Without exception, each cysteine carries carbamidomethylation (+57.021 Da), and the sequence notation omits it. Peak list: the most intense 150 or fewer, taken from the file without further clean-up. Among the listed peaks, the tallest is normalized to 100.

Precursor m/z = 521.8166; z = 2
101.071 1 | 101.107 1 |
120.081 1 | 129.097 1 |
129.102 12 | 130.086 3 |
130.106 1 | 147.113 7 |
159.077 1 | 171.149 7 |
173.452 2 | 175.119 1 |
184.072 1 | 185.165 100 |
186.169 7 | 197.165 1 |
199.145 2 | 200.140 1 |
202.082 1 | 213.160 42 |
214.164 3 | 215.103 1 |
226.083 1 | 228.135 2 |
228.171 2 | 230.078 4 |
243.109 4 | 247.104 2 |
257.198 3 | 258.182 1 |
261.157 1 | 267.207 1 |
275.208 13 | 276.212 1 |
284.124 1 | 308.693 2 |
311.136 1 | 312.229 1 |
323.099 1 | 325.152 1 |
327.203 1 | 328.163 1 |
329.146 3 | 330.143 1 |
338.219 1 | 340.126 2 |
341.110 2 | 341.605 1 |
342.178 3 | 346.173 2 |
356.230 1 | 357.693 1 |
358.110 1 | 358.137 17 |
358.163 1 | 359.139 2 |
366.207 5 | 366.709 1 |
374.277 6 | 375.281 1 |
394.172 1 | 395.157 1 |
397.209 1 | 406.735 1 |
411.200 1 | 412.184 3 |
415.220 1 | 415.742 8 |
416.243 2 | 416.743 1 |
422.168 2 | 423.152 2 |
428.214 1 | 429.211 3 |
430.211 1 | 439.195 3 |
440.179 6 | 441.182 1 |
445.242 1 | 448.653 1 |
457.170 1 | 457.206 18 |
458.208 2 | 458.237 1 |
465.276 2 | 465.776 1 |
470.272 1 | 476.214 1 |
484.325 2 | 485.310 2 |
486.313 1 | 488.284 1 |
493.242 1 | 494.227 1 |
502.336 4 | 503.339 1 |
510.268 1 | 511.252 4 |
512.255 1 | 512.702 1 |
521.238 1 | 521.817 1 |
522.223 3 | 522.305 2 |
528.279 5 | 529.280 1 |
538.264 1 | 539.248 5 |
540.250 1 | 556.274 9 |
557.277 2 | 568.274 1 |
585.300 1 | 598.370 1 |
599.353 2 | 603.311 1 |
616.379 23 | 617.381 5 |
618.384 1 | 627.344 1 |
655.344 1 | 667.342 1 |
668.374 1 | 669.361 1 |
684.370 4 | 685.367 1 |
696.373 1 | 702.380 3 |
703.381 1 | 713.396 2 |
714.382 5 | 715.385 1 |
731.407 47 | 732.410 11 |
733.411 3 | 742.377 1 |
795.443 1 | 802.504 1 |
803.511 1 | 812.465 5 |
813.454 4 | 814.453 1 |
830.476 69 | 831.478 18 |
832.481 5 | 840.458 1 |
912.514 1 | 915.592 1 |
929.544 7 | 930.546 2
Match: LVVN(+0.98)NQVKK
ID confidence: confident
Mods: deamidation on N4
Formula: C46H83N13O14
Mass error: +0.4 ppm
Intensity explained: 81%
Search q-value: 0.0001
From protein: 3-oxoacid CoA-transferase, A subunit (ctfA, D5RCS0)
Position in protein: 64-72
Protein's organism: Fusobacterium nucleatum
Residues whose order the peaks leave open: none
Peak labels:
m/z 101.071: imm. Q
m/z 101.107: imm. K
m/z 129.102: y1-H2O+
m/z 130.086: y1-NH3+
m/z 130.106: y1-H2O+ 13C
m/z 147.113: y1+
m/z 171.149: VV-CO internal
m/z 185.165: a2+
m/z 186.169: a2+ 13C
m/z 199.145: VV internal
m/z 200.140: QV-CO internal
m/z 202.082: N(+0.98)N-CO internal
m/z 213.160: b2+
m/z 214.164: b2+ 13C
m/z 215.103: VN(+0.98) internal
m/z 228.135: QV internal
m/z 228.171: VK internal
m/z 230.078: N(+0.98)N internal
m/z 243.109: NQ internal
m/z 257.198: y2-H2O+
m/z 258.182: y2-NH3+
m/z 275.208: y2+
m/z 276.212: y2+ 13C
m/z 308.693: y5++
m/z 312.229: b3+
m/z 329.146: VN(+0.98)N internal
m/z 342.178: NQV internal
m/z 356.230: QVK internal
m/z 357.693: y6-NH3++
m/z 358.137: N(+0.98)NQ internal
m/z 359.139: N(+0.98)NQ internal 13C
m/z 366.207: y6++
m/z 366.709: y6++ 13C
m/z 374.277: y3+
m/z 375.281: y3+ 13C
m/z 415.742: y7++
m/z 416.243: y7++ 13C
m/z 416.743: y7++ 13C2
m/z 428.214: VVN(+0.98)N internal
m/z 457.206: VN(+0.98)NQ internal
m/z 458.208: VN(+0.98)NQ internal 13C
m/z 465.276: y8++
m/z 465.776: y8++ 13C
m/z 470.272: NQVK internal
m/z 484.325: y4-H2O+
m/z 485.310: y4-NH3+
m/z 486.313: y4-NH3+ 13C
m/z 502.336: y4+
m/z 503.339: y4+ 13C
m/z 521.817: precursor++
m/z 599.353: y5-NH3+
m/z 616.379: y5+
m/z 617.381: y5+ 13C
m/z 618.384: y5+ 13C2
m/z 669.361: b6+
m/z 714.382: y6-NH3+
m/z 715.385: y6-NH3+ 13C
m/z 731.407: y6+
m/z 732.410: y6+ 13C
m/z 733.411: y6+ 13C2
m/z 813.454: y7-NH3+
m/z 814.453: y7-NH3+ 13C
m/z 830.476: y7+
m/z 831.478: y7+ 13C
m/z 832.481: y7+ 13C2
m/z 912.514: y8-NH3+
m/z 929.544: y8+
m/z 930.546: y8+ 13C

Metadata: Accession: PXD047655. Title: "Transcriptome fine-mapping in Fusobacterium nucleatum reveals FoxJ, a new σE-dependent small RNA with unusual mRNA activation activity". The sample was prepared from Fusobacterium nucleatum subsp. nucleatum ATCC 23726. Sample conditions: strain: ATCC 23726; material: cells; genome: NZ_CP028109.1. Protein cleavage by trypsin. MS instrument: Orbitrap Fusion | fragmentation: HCD.